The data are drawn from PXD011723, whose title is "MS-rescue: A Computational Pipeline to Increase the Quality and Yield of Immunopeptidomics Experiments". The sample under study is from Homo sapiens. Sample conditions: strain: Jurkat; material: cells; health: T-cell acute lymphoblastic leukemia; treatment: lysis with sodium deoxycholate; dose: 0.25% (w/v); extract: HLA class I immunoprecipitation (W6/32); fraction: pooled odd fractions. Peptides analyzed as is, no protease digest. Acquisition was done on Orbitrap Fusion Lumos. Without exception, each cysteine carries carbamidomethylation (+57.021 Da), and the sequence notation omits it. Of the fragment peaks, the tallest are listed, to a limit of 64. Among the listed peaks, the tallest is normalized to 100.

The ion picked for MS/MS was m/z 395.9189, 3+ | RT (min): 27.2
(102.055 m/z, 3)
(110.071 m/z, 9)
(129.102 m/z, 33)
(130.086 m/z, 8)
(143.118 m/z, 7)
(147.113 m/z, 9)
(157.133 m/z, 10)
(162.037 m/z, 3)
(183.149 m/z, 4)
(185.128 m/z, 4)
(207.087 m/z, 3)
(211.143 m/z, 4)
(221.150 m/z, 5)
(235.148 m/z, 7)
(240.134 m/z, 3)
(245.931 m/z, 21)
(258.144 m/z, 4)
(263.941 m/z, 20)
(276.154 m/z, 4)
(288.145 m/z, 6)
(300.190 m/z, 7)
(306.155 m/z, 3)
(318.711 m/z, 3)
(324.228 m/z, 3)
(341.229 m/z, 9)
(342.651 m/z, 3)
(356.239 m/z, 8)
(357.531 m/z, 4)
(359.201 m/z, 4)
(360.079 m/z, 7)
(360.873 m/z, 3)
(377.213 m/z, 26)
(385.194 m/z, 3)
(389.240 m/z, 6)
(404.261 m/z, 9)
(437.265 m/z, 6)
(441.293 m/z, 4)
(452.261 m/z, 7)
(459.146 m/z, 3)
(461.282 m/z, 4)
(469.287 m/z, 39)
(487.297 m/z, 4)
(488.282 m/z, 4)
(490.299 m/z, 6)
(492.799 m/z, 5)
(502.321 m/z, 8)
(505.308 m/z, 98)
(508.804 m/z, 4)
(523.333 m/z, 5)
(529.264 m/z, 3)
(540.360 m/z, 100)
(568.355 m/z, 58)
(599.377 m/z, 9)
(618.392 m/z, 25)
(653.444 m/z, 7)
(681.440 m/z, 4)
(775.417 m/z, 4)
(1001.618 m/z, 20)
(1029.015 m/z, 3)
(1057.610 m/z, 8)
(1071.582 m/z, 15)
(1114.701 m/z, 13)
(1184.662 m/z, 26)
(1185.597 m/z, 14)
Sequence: AIRQVITTRK
Estimated confidence: 99%
Modifications: none; Mass error: -0.4 ppm; Cleavages seen: 8 of 9; Taxon: Homo sapiens; Observed mass: 1184.735 Da; Residues the ladder does not order: T8-R9
Explained peaks:
129.102  y1-H2O
130.086  y1-NH3
147.113  y1
157.133  a2
185.128  b2
235.148  b4²⁺
341.229  b3
359.201  int. TTR
404.261  y3
441.293  a4
452.261  b4-NH3
469.287  b4
487.297  y4-H2O
488.282  y4-NH3
492.799  y8-NH3²⁺
505.308  y4
540.360  a5
568.355  b5
618.392  y5
653.444  a6
681.440  b6
1001.618  y8
1114.701  y9